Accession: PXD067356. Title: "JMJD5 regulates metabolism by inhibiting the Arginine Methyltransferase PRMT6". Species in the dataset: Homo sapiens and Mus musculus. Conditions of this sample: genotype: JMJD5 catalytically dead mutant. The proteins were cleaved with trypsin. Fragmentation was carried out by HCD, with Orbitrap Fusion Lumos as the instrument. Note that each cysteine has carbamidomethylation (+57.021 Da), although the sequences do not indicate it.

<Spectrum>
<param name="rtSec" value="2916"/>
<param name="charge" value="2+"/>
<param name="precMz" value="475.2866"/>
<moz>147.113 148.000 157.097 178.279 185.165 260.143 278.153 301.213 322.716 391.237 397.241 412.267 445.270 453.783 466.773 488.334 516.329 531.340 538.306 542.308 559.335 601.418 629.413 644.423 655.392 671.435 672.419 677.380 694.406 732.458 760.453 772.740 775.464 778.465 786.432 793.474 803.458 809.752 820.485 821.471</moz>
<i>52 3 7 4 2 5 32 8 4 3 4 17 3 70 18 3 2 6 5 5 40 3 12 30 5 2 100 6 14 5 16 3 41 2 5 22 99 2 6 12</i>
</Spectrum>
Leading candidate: [Carbamyl]-LVRFLMK
How sure: 0.90
Other contenders: n/a
Modifications: carbamylation on the N-terminus
Explained intensity: 76%
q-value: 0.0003
Precursor neutral mass: 948.559 Da
Peak annotations: {"b5": 672.419, "b6": 803.458, "y1": 147.113, "a6": 775.464, "b4": 559.335, "y2": 278.153, "a5": 644.423, "y6": 793.474, "parent-NH3²⁺": 466.773, "b3": 412.267, "y5": 694.406, "b1": 157.097, "y5-NH3": 677.380, "a4": 531.340, "y4": 538.306, "b6-NH3": 786.432, "y2-H2O": 260.143, "b4-NH3": 542.308, "b5-NH3": 655.392, "y6²⁺": 397.241, "y3": 391.237, "int VRFL": 516.329}